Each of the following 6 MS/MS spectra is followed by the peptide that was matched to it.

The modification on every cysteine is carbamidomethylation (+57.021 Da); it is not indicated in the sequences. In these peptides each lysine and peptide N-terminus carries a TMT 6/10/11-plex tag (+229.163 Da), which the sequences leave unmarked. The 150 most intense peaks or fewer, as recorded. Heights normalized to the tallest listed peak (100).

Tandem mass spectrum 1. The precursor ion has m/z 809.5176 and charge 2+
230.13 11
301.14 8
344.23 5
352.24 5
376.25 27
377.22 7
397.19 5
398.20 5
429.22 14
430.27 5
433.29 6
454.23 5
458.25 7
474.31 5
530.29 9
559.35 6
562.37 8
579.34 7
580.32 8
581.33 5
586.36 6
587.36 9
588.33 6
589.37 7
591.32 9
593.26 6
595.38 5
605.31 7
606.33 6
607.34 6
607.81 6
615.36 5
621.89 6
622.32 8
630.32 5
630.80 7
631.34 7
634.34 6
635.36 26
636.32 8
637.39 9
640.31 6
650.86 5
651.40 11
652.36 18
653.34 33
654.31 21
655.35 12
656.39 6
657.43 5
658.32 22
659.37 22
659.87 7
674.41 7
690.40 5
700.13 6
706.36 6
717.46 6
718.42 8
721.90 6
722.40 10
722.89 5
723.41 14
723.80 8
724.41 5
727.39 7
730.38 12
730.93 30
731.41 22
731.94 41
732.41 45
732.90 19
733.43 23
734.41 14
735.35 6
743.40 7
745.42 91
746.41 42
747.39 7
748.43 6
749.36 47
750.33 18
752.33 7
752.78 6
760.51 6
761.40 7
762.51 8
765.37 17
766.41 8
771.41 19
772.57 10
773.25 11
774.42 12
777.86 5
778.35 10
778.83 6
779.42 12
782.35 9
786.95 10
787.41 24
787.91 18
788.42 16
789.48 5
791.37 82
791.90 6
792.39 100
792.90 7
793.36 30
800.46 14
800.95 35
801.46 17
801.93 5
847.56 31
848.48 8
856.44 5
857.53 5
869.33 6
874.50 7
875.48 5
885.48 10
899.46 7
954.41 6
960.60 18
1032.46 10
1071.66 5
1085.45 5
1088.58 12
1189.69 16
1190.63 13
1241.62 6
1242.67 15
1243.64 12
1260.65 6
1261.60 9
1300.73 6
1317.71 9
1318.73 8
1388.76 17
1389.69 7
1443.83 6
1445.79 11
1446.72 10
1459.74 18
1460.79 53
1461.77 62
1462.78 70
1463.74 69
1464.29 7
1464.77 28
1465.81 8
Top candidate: AQTQLNKK [strong, 90%]
Theoretical neutral mass: 1617.0182 Da
Ions assigned: [(301.14, "b1"), (376.25, "y1"), (377.22, "y1 iso1"), (429.22, "b2"), (430.27, "b2 iso1"), (530.29, "b3"), (640.31, "b4-H2O"), (658.32, "b4"), (771.41, "b5"), (772.57, "b5 iso1"), (800.95, "parent-H2O(2+)"), (847.56, "y3"), (848.48, "y3 iso1"), (885.48, "b6"), (960.60, "y4"), (1071.66, "y5-NH3"), (1088.58, "y5"), (1189.69, "y6"), (1190.63, "y6 iso1"), (1242.67, "b7"), (1243.64, "b7 iso1"), (1300.73, "y7-NH3"), (1317.71, "y7"), (1318.73, "y7 iso1")]

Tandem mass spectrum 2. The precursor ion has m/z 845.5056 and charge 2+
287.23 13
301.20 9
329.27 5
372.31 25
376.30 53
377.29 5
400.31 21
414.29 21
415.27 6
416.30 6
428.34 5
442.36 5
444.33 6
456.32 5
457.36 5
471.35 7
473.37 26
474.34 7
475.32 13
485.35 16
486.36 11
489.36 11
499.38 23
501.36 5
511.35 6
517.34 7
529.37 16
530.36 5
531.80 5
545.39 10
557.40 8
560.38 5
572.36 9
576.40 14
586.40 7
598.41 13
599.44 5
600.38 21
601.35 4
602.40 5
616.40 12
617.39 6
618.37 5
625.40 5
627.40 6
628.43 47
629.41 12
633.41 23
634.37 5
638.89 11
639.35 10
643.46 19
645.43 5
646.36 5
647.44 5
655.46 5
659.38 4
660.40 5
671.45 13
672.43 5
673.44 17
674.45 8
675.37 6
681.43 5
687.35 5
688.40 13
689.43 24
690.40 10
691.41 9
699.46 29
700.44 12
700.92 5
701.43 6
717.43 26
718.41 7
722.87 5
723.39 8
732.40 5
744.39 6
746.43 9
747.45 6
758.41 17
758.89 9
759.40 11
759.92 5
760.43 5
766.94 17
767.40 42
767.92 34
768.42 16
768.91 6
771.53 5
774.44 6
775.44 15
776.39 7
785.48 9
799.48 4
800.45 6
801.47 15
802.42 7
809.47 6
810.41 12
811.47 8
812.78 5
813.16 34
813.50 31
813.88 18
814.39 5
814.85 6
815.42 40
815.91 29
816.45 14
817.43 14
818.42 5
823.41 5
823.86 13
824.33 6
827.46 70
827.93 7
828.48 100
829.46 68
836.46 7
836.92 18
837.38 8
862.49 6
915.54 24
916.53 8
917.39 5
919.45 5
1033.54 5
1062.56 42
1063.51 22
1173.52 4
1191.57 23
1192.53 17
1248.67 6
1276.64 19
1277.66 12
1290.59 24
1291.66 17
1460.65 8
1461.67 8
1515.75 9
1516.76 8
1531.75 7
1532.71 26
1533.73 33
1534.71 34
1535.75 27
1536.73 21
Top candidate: GIVEFSGKPAAR [very strong, 99%]
Theoretical neutral mass: 1688.9979 Da
Ions assigned: [(287.23, "b1"), (372.31, "a2"), (400.31, "b2"), (414.29, "y4"), (415.27, "y4 iso1"), (471.35, "a3"), (499.38, "b3"), (600.38, "a4"), (628.43, "b4"), (629.41, "b4 iso1"), (771.53, "y5"), (775.44, "b5"), (776.39, "b5 iso1"), (828.48, "y6"), (829.46, "y6 iso1"), (862.49, "b6"), (915.54, "y7"), (916.53, "y7 iso1"), (919.45, "b7"), (1062.56, "y8"), (1063.51, "y8 iso1"), (1173.52, "y9-H2O"), (1191.57, "y9"), (1192.53, "y9 iso1"), (1276.64, "b8"), (1277.66, "b8 iso1"), (1290.59, "y10"), (1291.66, "y10 iso1"), (1515.75, "b11"), (1516.76, "b11 iso1")]

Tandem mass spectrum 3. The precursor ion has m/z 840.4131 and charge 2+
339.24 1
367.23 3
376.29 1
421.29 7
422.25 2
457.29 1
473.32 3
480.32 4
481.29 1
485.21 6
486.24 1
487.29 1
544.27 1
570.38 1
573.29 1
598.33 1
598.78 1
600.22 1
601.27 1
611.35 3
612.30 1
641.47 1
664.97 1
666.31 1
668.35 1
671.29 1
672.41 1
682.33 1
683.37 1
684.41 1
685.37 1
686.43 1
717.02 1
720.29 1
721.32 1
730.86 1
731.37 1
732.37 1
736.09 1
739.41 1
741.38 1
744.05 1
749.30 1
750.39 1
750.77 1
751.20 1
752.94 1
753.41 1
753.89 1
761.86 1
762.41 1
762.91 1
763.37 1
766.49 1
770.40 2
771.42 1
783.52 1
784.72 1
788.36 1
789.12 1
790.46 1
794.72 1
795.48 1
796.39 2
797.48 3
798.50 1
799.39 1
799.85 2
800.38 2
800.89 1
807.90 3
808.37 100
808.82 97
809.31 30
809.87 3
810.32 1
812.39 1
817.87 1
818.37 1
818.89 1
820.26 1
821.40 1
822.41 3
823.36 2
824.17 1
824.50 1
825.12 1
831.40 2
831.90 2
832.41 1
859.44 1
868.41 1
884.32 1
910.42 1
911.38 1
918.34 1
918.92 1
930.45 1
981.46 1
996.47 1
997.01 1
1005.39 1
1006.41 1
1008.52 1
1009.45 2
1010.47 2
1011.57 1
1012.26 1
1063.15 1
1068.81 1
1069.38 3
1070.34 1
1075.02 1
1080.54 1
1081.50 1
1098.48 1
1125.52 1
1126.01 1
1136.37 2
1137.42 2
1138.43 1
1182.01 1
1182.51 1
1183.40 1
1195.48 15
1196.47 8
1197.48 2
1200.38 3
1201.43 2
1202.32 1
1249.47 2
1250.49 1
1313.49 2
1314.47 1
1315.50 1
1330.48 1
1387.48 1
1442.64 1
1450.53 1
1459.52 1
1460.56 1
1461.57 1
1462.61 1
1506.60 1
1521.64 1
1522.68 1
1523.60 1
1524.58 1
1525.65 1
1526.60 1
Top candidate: HIMGQNVADYM[Oxidation]R [strong, 90%]
Theoretical neutral mass: 1678.8122 Da
Ions assigned: [(367.23, "b1"), (480.32, "b2"), (481.29, "b2 iso1"), (485.21, "y3"), (486.24, "y3 iso1"), (611.35, "b3"), (612.30, "b3 iso1"), (1009.45, "b7"), (1010.47, "b7 iso1"), (1069.38, "y9"), (1070.34, "y9 iso1"), (1195.48, "b9"), (1196.47, "b9 iso1"), (1200.38, "y10"), (1201.43, "y10 iso1"), (1313.49, "y11"), (1314.47, "y11 iso1")]

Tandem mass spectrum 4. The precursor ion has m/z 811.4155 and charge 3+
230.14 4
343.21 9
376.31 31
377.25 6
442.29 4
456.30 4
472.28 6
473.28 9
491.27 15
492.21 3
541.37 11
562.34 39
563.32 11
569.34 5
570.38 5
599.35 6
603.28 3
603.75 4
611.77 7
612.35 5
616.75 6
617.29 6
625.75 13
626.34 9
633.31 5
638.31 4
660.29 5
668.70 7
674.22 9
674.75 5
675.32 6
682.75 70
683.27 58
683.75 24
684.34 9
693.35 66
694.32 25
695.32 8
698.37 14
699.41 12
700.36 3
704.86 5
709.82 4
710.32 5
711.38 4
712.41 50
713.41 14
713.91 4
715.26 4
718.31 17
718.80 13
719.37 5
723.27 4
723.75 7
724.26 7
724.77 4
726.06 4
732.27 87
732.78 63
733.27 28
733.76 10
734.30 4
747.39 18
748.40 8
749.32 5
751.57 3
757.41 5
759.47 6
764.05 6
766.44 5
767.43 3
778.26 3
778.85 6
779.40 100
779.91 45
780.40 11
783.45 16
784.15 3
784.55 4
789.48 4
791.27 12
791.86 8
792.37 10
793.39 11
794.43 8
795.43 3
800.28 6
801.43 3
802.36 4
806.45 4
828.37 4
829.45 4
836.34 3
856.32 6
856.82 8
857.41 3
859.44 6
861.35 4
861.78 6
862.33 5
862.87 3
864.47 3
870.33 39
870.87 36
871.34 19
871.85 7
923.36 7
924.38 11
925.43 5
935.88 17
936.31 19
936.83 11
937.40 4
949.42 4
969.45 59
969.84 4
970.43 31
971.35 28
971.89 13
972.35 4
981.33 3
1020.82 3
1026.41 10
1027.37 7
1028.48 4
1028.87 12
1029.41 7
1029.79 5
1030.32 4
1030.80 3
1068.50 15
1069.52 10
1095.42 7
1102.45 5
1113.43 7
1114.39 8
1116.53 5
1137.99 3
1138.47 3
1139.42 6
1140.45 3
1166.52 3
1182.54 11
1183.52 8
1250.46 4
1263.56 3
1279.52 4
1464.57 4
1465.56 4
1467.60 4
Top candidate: LEYNYNSHNVYIMADK [very strong, 99%]
Theoretical neutral mass: 2431.2248 Da | Protein's organism: Aequorea victoria
Ions assigned: [(343.21, "b1"), (376.31, "y1"), (377.25, "y1 iso1"), (472.28, "b2"), (473.28, "y2-H2O"), (491.27, "y2"), (492.21, "y2 iso1"), (562.34, "y3"), (563.32, "y3 iso1"), (625.75, "b8(2+)"), (682.75, "b9(2+)"), (693.35, "y4"), (694.32, "y4 iso1"), (732.27, "b10(2+)"), (806.45, "y5"), (870.33, "b12(2+)"), (936.31, "b13(2+)"), (969.45, "y6"), (971.89, "b14(2+) or y14-H2O(2+)"), (1026.41, "b6"), (1027.37, "b6 iso1"), (1028.87, "b15(2+)"), (1068.50, "y7"), (1069.52, "y7 iso1"), (1113.43, "b7"), (1182.54, "y8"), (1183.52, "y8 iso1"), (1250.46, "b8")]

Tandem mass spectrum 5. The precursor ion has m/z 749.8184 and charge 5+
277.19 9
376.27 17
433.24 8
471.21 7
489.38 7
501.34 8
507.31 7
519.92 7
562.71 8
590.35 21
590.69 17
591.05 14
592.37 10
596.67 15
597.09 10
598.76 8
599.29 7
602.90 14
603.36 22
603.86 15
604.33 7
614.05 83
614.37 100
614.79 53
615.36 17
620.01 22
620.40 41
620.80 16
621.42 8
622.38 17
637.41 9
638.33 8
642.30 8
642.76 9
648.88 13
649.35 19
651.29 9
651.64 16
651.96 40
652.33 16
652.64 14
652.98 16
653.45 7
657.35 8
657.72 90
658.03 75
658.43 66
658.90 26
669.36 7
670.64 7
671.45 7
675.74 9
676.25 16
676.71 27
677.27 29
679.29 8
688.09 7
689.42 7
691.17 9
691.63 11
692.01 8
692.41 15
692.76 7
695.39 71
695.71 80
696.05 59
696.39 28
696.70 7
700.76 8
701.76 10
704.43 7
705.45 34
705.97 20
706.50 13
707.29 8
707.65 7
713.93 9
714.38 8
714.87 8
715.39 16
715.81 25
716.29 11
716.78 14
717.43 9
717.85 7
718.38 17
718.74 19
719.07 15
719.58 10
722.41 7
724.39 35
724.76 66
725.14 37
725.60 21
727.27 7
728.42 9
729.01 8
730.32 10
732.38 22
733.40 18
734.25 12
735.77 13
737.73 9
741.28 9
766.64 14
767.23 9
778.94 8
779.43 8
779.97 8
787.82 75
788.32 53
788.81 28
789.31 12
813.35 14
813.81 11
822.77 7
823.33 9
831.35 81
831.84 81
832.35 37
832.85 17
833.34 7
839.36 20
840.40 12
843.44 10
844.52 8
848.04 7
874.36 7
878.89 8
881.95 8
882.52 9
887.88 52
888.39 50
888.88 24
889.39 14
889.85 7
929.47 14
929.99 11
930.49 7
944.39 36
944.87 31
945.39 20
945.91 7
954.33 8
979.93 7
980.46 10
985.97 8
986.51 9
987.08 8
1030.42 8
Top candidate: AVKDLVVLLFETALLSSGFSLEDPQTHSNR [very strong, 99%]
Theoretical neutral mass: 3744.0504 Da
Ions assigned: [(376.27, "y3"), (614.37, "y5"), (705.45, "b9(2+)"), (831.35, "y15(2+)"), (839.36, "y7"), (840.40, "y7 iso1"), (888.39, "y16(2+)"), (944.39, "y17(2+)")]

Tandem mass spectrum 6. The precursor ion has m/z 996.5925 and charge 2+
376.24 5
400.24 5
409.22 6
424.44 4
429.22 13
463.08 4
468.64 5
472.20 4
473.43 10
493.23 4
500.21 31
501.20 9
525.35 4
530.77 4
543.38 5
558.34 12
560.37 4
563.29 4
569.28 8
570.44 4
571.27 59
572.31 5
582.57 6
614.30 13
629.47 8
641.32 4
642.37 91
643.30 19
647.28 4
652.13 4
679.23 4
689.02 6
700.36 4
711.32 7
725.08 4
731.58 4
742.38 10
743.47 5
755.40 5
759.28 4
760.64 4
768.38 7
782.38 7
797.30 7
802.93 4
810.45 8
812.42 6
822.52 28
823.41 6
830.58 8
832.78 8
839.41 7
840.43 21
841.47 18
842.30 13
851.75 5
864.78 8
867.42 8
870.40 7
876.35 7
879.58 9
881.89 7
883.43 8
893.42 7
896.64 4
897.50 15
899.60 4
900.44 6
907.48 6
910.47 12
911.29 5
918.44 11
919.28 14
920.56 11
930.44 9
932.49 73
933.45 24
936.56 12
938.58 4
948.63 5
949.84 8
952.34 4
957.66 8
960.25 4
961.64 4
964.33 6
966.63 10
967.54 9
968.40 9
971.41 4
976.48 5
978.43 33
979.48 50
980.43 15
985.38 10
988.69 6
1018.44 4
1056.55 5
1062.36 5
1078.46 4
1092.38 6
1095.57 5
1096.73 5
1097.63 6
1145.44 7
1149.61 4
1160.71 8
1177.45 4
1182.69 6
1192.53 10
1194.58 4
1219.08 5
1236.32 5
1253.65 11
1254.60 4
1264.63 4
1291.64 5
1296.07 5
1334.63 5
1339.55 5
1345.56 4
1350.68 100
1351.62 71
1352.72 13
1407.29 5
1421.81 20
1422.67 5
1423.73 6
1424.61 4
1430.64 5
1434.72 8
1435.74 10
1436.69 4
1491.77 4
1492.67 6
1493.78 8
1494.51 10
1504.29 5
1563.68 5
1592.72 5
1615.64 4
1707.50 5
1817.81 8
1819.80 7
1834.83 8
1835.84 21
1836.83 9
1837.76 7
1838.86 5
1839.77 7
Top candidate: AQAAAPASVPAQAPKR [very strong, 99%]
Theoretical neutral mass: 1991.1682 Da | Protein's organism: Homo sapiens
Ions assigned: [(429.22, "b2"), (472.20, "a3"), (500.21, "b3"), (501.20, "b3 iso1"), (543.38, "a4"), (571.27, "b4"), (572.31, "b4 iso1"), (614.30, "a5"), (629.47, "y3"), (642.37, "b5"), (643.30, "b5 iso1"), (700.36, "y4"), (810.45, "b7"), (897.50, "b8"), (899.60, "y6"), (978.43, "b9-H2O or y7-H2O"), (979.48, "b9-NH3 or y7-NH3"), (1095.57, "y8"), (1182.69, "y9"), (1253.65, "y10"), (1254.60, "y10 iso1"), (1350.68, "y11"), (1351.62, "y11 iso1"), (1421.81, "y12"), (1422.67, "y12 iso1")]

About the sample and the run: The study's record names Homo sapiens and Bos taurus. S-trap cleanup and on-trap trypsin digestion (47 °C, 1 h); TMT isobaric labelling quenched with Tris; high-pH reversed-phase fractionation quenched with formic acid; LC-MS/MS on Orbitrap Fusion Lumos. Conditions of this sample: strain: HEK293T; material: cells. For digestion, trypsin was used. Spectra were recorded on Orbitrap Fusion Lumos using CID fragmentation. MS2 resolution: low (0.5 m/z tolerance).